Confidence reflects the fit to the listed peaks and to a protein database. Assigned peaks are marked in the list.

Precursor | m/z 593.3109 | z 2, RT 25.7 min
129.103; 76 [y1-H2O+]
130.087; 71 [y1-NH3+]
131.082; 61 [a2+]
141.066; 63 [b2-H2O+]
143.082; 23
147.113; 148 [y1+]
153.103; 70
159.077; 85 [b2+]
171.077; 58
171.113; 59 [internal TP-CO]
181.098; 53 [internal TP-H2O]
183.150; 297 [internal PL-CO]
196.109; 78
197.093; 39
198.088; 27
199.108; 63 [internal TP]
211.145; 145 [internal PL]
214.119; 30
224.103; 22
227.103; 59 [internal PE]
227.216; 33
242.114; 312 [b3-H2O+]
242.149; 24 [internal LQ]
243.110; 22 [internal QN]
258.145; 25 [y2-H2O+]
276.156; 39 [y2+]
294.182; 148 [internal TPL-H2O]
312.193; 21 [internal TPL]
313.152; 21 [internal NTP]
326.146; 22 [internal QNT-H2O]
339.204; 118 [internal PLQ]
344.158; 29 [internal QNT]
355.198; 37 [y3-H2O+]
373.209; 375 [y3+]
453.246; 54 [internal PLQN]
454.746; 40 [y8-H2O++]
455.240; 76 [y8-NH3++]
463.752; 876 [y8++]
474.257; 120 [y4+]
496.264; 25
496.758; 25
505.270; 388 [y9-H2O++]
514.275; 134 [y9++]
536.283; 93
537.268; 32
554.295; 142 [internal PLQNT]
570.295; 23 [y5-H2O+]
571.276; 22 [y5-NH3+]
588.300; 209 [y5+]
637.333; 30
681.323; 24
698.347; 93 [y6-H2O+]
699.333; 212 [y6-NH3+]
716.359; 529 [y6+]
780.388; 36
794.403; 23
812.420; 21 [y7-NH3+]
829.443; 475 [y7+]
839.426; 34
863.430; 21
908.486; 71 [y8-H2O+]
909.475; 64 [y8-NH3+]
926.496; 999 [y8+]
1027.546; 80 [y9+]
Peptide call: ASTPLQNTPEK, very strong
Mods: none
Elemental formula: C50H84N14O19
Calculated mass: 1184.6037 Da
Mass error: +3.0 ppm
Cleavages seen: 9 of 10
Protein match: Double-stranded RNA-binding protein Staufen homolog 2 (stau2, Q7ZW47)
Position in protein: 377-387
Observed mass: 1184.607 Da
Stretches of unproven order: A1-S2

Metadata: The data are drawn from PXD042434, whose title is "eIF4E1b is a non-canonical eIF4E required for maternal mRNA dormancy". The biological source of the sample is Danio rerio. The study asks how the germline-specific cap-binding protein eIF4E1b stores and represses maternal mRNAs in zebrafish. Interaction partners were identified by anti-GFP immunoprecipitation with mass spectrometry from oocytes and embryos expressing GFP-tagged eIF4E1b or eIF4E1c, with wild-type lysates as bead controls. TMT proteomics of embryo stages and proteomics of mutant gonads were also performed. Protease used: trypsin. MS2 fragmentation method: HCD.